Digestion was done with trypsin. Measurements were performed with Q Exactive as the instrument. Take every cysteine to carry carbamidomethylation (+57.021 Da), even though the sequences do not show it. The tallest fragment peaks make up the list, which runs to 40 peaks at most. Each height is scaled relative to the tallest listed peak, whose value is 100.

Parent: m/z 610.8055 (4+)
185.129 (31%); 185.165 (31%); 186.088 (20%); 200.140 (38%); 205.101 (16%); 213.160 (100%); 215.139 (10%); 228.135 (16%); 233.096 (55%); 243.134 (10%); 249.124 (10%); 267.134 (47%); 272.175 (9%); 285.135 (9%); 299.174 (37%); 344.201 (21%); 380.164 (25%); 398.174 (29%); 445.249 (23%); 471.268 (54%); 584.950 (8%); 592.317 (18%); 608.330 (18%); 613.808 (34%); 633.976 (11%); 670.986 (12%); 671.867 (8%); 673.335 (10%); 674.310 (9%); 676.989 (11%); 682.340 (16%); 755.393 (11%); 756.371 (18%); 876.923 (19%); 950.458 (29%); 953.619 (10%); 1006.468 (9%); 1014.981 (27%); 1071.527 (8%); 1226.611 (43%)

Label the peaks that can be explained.
y4 471.268, y5 +H 608.330, y6 +F 755.393, y10 1226.611, y10^2+ 613.808, y11^2+ +H 682.340, y14^2+ +NQF 876.923, y14^3+ 584.950, y15^2+ +F 950.458, y15^3+ 633.976, y16^2+ +E 1014.981, y16^3+ 676.989, y17^2+ +L 1071.527, b2 +IA 185.129, b3 +N 299.174, y11-18^2+ 673.335, y16-17^2+ 1006.468, internal-AN 186.088, internal-NL-28 200.140, internal-LE-28 215.139, internal-NL 228.135, internal-LE 243.134, internal-FH 285.135

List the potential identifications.
1. IANLEFNQFHPTCLFHPQAR	0.99

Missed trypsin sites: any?
None were missed.

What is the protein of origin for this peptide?
L-aspartate oxidase (nadB, A0A6L9JUH5), residues 236 to 255.

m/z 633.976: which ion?
m/z 633.976 is y15^3+: the last 15 residues (FNQFHPTCLFHPQAR), charge 3+.

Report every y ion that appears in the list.
y4, y5, y6, y10, y11, y14, y15, y16 and y17.